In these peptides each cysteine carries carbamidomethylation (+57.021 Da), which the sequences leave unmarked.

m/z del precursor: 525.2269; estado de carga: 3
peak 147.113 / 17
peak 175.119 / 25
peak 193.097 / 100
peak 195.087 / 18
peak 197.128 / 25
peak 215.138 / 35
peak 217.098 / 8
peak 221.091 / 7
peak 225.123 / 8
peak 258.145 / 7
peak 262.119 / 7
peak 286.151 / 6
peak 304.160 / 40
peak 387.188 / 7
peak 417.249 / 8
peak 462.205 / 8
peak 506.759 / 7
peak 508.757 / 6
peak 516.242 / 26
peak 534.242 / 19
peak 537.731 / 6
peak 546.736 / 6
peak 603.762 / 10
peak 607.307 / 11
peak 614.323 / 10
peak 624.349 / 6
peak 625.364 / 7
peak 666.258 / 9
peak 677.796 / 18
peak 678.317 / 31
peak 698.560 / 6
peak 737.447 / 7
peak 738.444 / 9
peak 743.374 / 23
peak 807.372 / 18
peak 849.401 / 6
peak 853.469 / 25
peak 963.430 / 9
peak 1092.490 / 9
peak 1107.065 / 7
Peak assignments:
- y(1) +K, 147.113
- y(4) +EEE, 534.242
- y(8), 963.430
- y(9)²⁺ +E, 546.736
- y(10)²⁺ +N, 603.762
- b(2) +GY, 221.091
- y(2)-H2O, 258.145
- y(3)-H2O, 387.188
- y(9)-H2O²⁺, 537.731
- a(2), 193.097
Proposed sequence: GYFNEDDAKEEEK
Assignment confidence: almost certain, 99%
Calculated monoisotopic mass: 1572.6580 Da
Explained intensity: 30%
Bond coverage: 6 of 12
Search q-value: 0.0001
Source protein: Aminopeptidase (B9G79_14695, A0A1Z3NB74)
Taxon: Bdellovibrio bacteriovorus
Neutral mass: 1572.659 Da
Order not shown by the fragments: G1-Y2, D6-K9

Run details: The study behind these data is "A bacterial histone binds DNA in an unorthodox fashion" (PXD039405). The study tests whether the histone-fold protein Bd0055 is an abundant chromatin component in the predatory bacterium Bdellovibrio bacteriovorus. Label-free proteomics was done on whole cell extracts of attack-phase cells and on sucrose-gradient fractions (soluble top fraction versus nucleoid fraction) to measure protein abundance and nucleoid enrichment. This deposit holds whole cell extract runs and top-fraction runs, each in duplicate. Proteolysis: trypsin. Acquired with HCD fragmentation.